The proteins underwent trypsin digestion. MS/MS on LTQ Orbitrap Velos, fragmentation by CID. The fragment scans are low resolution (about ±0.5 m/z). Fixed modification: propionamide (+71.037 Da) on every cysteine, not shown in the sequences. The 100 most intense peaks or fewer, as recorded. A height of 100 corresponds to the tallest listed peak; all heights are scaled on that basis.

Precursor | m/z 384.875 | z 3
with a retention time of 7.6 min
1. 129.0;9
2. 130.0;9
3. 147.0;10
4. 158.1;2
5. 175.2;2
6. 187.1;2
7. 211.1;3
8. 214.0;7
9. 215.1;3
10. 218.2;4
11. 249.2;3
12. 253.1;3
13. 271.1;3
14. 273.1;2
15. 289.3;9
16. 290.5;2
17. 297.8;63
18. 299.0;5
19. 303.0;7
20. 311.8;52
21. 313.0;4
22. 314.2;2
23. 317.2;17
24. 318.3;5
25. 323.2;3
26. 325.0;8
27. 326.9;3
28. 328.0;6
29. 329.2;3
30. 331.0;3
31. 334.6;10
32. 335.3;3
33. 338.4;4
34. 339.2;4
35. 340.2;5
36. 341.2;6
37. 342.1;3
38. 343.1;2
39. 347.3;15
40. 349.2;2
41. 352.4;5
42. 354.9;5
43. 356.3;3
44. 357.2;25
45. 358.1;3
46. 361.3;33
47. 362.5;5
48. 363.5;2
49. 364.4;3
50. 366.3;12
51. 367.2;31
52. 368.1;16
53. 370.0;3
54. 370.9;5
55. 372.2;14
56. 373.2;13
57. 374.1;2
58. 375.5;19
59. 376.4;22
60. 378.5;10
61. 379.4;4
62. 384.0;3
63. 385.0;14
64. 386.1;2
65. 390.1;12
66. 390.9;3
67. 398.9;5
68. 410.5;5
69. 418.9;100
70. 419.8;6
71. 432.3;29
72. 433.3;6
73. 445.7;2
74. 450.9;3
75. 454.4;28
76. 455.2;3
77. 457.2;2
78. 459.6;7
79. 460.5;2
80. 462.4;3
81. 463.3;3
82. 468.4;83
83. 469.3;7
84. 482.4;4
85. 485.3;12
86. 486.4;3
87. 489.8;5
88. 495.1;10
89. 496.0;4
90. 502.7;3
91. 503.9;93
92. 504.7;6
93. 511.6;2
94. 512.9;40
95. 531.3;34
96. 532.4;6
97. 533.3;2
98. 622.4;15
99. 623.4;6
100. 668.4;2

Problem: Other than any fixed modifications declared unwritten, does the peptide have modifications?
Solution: None.

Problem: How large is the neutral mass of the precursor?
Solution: With 1.00728 as the proton mass, (m/z − 1.00728) × 3 = 1151.603 Da.

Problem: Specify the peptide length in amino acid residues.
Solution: 10 amino acid residues.

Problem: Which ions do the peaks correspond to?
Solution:
y1 +K: 147.0
y2 +A: 218.2
y3 +V: 317.2
y4 +D: 432.3
y5 +V: 531.3
y6 +H: 668.4
y6(2+): 334.6
b3 +ARE: 357.2
b4 +Q: 485.3
b5 +H: 622.4
b5(2+): 311.8
b7(2+) +VD: 418.9
b8(2+) +V: 468.4
b9(2+) +A: 503.9
y8-H2O(2+): 454.4
b6(2+) or y9(3+): 361.3
b3 iso1: 358.1
y4 iso1: 433.3
b4 iso1: 486.4
y5 iso1: 532.4
b5 iso1: 623.4

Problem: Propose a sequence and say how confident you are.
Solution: AREQHVDVAK [0.99]

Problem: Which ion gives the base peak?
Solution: mz=418.9; ion=b7(2+); description=the first 7 residues (AREQHVD), charge 2+

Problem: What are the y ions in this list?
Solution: y1, y2, y3, y4, y5 and y6.